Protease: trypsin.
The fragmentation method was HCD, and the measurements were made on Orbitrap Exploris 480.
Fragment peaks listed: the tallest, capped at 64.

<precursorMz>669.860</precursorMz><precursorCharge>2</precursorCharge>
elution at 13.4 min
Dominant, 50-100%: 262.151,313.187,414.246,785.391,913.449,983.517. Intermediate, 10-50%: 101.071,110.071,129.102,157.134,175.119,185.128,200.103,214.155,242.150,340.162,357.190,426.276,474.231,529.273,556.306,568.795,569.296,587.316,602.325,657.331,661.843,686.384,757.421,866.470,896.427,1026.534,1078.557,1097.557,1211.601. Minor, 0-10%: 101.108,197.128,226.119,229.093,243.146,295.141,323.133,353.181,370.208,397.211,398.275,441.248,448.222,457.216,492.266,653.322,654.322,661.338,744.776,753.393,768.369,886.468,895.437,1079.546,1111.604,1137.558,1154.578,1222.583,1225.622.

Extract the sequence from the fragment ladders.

The neutral mass of the precursor (m/z 669.860, 2+) is 1337.705 Da.

Series: y; read from: C-terminus; start: water plus a proton (19.018):
y1 175.119: +156.101 = R
y ion 414.246: +239.127 = a stretch of undetermined residues
y ion 529.273: +115.027 = D
y ion 657.331: +128.058 = Q
y ion 785.391: +128.060 = Q
y ion 913.449: +128.058 = Q
y ion 1026.534: +113.085 = L/I
y ion 1225.622: +199.088 = a gap (could be A + Q, in either order)
The whole peptide (MH+) lies 113.09 above the last y ion, matching L/I

For the b series, read from the N-terminus and start from a proton (1.007):
b2 185.128: +184.121 = a gap (could be A + L/I, in either order)
b3 313.187: +128.059 = Q
b4 426.276: +113.089 = L/I

From b 185.128, y 1225.622 and the neutral mass: 71.03 = A

That gives LAQLQQQD<gap 239.127>R; these steps do not settle the rest. Leu and Ile weigh the same, so both are written L.

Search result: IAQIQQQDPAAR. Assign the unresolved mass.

PAA weighs 239.127, for the gap of 239.127.
Peptide mass: 1337.705 Da (calculated).

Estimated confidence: 99%
Peak assignments: 101.071 (immonium Q); 157.134 (a2); 175.119 (y1); 185.128 (b2); 200.103 (int. AQ); 214.155 (int. QI-CO); 242.150 (int. QI); 313.187 (b3); 370.208 (int. QIQ); 398.275 (a4); 414.246 (y4); 426.276 (b4); 441.248 (int. AQIQ); 448.222 (y8-H2O^2); 529.273 (y5); 568.795 (y10-H2O^2); 569.296 (y10-H2O^2 13C); 657.331 (y6); 768.369 (y7-NH3); 785.391 (y7); 895.437 (y8-H2O); 896.427 (y8-NH3); 913.449 (y8); 1026.534 (y9); 1137.558 (y10-NH3); 1225.622 (y11)
Likely interfering peptide: KNNPEAVIPDSR, 2+, precursor 670.35. Ions: 243.146 (b2); 262.151 (y2); 357.190 (b3); 474.231 (y4); 587.316 (y5); 654.322 (b6); 686.384 (y6); 753.393 (b7); 757.421 (y7); 866.470 (b8); 886.468 (y8); 983.517 (y9); 1078.557 (b10); 1097.557 (y10); 1211.601 (y11)